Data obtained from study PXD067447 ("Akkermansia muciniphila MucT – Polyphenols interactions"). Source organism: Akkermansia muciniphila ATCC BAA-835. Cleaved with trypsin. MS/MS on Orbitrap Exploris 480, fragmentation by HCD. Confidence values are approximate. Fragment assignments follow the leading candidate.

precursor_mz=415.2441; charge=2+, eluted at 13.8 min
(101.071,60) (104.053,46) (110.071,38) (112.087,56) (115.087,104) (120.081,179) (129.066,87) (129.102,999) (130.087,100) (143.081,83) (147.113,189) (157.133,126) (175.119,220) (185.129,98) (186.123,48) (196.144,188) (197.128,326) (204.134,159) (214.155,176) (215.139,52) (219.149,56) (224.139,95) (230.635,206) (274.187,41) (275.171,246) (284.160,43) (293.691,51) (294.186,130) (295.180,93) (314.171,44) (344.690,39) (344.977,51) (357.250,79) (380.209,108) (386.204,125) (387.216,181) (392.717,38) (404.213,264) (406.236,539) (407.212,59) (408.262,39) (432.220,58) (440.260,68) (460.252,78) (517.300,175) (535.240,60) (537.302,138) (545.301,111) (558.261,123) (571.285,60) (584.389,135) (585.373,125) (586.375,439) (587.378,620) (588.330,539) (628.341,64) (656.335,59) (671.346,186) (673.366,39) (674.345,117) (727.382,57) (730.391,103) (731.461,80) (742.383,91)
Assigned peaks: 147.11 y1; 204.13 y2; 275.17 y3; 404.21 y4; 517.30 y5; 588.33 y6; 129.10 y1-H2O; 130.09 y1-NH3; 186.12 y2-H2O; 386.20 y4-H2O; 224.14 b2-H2O; 295.18 b3-H2O; 408.26 b4-H2O; 537.30 b5-H2O; 101.07 a1; 214.16 a2; 406.24 precursor-H2O++; 314.17 internal-ALE
Rank 1: QIALEAGK (confidence 99%)
Chemical formula: C36H64N10O12
Error: +3.8 ppm
Share of listed intensity explained: 43%
Backbone bonds with an ion: 6 of 7
From protein: DUF1009 domain-containing protein (Amuc_0884, B2UQI2)
Residues: 242-249
Organism: Akkermansia muciniphila
Order not fixed by the main ion series: Q1-I2